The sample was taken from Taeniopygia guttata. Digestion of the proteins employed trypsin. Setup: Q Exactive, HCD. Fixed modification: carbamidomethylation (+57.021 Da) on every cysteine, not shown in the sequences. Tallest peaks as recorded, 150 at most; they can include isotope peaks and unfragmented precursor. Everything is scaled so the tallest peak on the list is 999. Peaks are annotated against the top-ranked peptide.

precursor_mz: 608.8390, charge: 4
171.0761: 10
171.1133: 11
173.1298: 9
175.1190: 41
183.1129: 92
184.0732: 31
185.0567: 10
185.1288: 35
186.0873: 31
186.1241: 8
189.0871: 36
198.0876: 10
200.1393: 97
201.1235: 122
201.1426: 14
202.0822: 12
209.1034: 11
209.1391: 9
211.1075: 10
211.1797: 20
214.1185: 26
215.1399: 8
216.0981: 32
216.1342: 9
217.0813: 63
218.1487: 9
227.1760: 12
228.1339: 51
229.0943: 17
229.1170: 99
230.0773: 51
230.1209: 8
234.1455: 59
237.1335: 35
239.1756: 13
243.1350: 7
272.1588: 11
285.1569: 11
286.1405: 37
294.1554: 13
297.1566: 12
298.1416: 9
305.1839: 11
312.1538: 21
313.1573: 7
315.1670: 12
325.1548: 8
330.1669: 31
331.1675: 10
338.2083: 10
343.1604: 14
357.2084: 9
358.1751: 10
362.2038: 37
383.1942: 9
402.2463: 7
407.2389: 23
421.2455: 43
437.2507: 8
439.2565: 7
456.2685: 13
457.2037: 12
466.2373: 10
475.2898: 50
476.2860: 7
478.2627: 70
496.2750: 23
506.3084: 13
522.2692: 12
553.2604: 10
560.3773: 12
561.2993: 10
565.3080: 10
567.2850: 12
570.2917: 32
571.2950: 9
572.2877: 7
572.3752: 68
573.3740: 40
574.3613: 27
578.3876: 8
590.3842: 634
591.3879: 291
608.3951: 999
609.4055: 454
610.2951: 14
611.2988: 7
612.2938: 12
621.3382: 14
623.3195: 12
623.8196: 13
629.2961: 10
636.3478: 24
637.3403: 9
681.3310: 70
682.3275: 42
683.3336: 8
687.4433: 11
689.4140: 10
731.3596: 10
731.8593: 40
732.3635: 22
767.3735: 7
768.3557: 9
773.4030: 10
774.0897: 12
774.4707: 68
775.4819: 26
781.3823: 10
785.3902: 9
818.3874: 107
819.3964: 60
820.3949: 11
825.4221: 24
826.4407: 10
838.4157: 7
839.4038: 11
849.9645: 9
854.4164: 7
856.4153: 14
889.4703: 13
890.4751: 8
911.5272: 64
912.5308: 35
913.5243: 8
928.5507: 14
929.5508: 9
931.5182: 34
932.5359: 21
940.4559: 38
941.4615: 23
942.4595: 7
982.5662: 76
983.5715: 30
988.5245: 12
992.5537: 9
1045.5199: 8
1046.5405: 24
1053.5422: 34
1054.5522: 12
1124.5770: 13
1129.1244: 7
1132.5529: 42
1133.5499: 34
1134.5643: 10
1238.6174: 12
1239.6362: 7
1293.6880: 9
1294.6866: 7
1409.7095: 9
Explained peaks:
234.15  y2 +SK
305.18  y3 +A
362.20  y4 +G
475.29  y5 +L
574.36  y6 +V
687.44  y7 +L
774.47  y8 +S
911.53  y9 +H
456.27  y9^2
982.57  y10 +A
849.96  y17^2
229.12  b2 +ID
1053.54  b10
216.13  y2-H2O
211.11  b2-H2O
201.12  a2
198.09  internal-GAS-H2O
216.10  internal-GAS
285.16  internal-ANV
286.14  internal-DLG
294.16  internal-GVH
407.24  internal-LGVH
437.25  internal-HSLV
230.12  b2 isotope
912.53  y9 isotope
983.57  y10 isotope
1054.55  b10 isotope
Peptide: IDLGVHVDGFIANVAHSLVLGASK
Confidence: strong
Alternative assignments: none in contention
Chemical formula: C110H178N30O32 | Calculated mass: 2431.3223 Da | Intensity explained: 16% | Residues whose order the peaks leave open: I1-D2, L3-V7, D8-F10, I11-V14, S23-K24